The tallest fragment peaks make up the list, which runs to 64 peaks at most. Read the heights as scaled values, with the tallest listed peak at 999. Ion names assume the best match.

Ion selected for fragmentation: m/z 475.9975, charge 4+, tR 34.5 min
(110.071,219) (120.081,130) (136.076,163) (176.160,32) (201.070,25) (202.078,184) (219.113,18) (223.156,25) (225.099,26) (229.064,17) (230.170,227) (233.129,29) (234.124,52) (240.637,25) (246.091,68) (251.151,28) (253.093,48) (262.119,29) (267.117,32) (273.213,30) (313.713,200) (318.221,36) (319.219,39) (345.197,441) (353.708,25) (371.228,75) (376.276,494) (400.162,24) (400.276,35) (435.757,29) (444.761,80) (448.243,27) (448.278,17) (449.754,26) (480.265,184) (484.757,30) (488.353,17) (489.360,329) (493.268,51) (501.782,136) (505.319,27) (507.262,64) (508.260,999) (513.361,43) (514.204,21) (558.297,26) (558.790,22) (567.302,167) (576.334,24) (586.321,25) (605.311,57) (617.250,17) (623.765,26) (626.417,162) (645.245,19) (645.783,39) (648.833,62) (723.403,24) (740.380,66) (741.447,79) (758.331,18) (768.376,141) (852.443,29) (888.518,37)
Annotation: {"immonium H": 110.071, "immonium F": 120.081, "immonium Y": 136.076, "internal HL-CO": 223.156, "internal DH-CO": 225.099, "tag ion": 230.170, "internal NF-CO": 234.124, "internal MN": 246.091, "internal HL": 251.151, "internal DH": 253.093, "internal NF": 262.119, "y3²⁺": 313.713, "b1": 345.197, "y4²⁺": 371.228, "y1": 376.276, "internal FDH": 400.162, "y5-H2O²⁺": 435.757, "y5²⁺": 444.761, "a2": 480.265, "y2": 489.360, "y6-NH3²⁺": 493.268, "y6²⁺": 501.782, "b2": 508.260, "internal NFDH": 514.204, "y7-H2O²⁺": 558.297, "y7-NH3²⁺": 558.790, "y7²⁺": 567.302, "b3": 605.311, "y3": 626.417, "y8²⁺": 648.833, "a4": 740.380, "y4": 741.447, "b4": 768.376, "y5": 888.518}
Sequences that fit:
  [TMT6plex]-DYPYMNFDHLK[TMT6plex] (99%)
Modified residues: a TMT 6/10/11-plex tag on the N-terminus and a TMT 6/10/11-plex tag on K11 | Chemical formula: C83[13C]8H131N17[15N]2O23S | Monoisotopic mass: 1899.9595 Da | Explained intensity: 83% | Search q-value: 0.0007 | Measured neutral mass: 1899.961 Da | Order not shown by the fragments: none

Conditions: Organism(s): Chryseobacterium sp. P567. Experimental condition: strain: WX1; material: cells; time: 24 h; medium: doxycycline degradation medium. The peptides come from proteins digested with trypsin. Recorded with HCD fragmentation (instrument: Orbitrap Exploris 480).